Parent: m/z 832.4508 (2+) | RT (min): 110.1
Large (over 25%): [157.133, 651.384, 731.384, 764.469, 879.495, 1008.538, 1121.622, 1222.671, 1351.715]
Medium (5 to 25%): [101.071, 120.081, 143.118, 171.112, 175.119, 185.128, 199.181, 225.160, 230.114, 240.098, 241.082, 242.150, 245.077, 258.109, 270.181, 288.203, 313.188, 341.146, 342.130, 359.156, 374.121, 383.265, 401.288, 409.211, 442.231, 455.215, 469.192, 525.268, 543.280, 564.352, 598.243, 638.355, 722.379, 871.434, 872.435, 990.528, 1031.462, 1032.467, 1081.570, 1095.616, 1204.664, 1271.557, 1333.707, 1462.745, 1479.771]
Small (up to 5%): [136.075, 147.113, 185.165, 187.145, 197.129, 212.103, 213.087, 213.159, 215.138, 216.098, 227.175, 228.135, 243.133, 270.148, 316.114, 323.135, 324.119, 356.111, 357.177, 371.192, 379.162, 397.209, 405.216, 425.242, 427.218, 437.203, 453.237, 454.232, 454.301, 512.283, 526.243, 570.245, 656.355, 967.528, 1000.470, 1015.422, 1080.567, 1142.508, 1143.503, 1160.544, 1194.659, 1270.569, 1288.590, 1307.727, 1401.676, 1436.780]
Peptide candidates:
#1 AIQETLEDISYLLR (0.99)
Calculated monoisotopic mass: 1662.8829 Da; Matched intensity: 69%; Bond coverage: 12 of 13; Protein match: Cytochrome P450 monooxygenase 37 (KIW84_044339, A0A9D5AVA3); Position in protein: 121-134; Taxon: Pisum sativum; Order taken from the database: A1-I2
Peak labels: 101.071: Imm-Q, 136.075: Imm-Y, 157.133: a2, 175.119: y1, 185.128: b2, 187.145: int. TL-CO, 197.129: int. TL-H2O, 199.181: int. LL-CO, 215.138: int. TL, 227.175: int. LL, 230.114: int. QE-CO, 240.098: int. QE-H2O, 242.150: int. IQ, 243.133: int. LE, 245.077: int. ED, 258.109: int. QE, 288.203: y2, 313.188: b3, 341.146: int. QET-H2O, 359.156: int. QET, 371.192: int. IQE, 401.288: y3, 442.231: b4, 525.268: b5-H2O, 543.280: b5, 564.352: y4, 638.355: b6-H2O, 651.384: y5, 731.384: y12-H2O++, 764.469: y6, 879.495: y7, 990.528: y8-H2O, 1008.538: y8, 1121.622: y9, 1204.664: y10-H2O, 1222.671: y10, 1333.707: y11-H2O, 1351.715: y11, 1462.745: y12-NH3, 1479.771: y12
Likely also present: GLVLIAFSQYLQQC[Carbamidomethyl]PFDEHVK/3 at m/z 831.43, with 147.113: y1, 171.112: b2, 270.181: b3, 383.265: b4, 512.283: y4, 871.434: y7, 1031.462: y8

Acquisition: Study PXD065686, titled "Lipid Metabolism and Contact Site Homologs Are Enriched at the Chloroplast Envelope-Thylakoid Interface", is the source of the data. Sample origin: Lathyrus oleraceus. The peptides result from digestion with trypsin. MS instrument: Orbitrap Eclipse.